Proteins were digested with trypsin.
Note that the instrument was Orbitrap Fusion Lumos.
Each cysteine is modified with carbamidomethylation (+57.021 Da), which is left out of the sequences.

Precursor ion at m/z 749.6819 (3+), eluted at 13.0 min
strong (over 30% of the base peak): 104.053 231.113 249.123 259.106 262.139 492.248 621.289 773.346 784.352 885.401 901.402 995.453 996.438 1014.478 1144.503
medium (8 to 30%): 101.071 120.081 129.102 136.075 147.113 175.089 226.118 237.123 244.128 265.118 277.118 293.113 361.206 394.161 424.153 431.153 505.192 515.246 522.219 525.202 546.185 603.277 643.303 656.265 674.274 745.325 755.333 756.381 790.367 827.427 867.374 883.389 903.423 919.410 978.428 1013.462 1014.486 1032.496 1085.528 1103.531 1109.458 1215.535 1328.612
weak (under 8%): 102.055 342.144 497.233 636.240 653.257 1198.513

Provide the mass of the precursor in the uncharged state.
2246.024 Da, calculated as (m/z − 1.00728) × 3.

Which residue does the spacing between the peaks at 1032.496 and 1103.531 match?
Observed difference: 71.035. Matching residue: alanine (A). Residue mass: 71.037.

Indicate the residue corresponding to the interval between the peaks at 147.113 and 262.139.
Gap 115.026: aspartate (D), residue mass 115.027.

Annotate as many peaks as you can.
imm(Q) (101.071) | a(1)+ (102.055) | imm(M) (104.053) | imm(F) (120.081) | y(1)-H2O+ (129.102) | imm(Y) (136.075) | y(1)+ (147.113) | internal TY-CO (237.123) | y(2)-H2O+ (244.128) | a(2)+ (249.123) | b(2)-H2O+ (259.106) | y(2)+ (262.139) | internal TY (265.118) | b(2)+ (277.118) | internal YE (293.113) | y(3)+ (361.206) | internal TYE (394.161) | internal YEM (424.153) | b(4)-H2O+ (431.153) | y(4)+ (492.248) | internal QTYE (522.219) | internal TYEM (525.202) | b(5)-H2O+ (546.185) | y(5)-H2O+ (603.277) | y(5)+ (621.289) | b(6)-H2O+ (674.274) | b(7)-H2O+ (773.346) | y(6)+ (784.352) | y(7)+ (885.401) | b(8)-H2O+ (901.402) | b(8)+ (919.410) | y(8)-H2O+ (995.453) | y(8)-NH3+ (996.438) | y(8)+ (1013.462) | b(9)-H2O+ (1014.486) | b(9)+ (1032.496) | b(10)-H2O+ (1085.528) | b(10)+ (1103.531) | y(9)+ (1144.503) | y(10)-NH3+ (1198.513) | y(10)+ (1215.535) | y(11)+ (1328.612)

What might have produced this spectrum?
EFGDDKVQLAMQTYEMVDK [99%]

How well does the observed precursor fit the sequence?
The calculated m/z equals 749.6818; accordingly, the error equals +0.2 ppm.

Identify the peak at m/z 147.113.
m/z: 147.113 | Ion: y(1)+ | Description: the last residue (K), charge 1+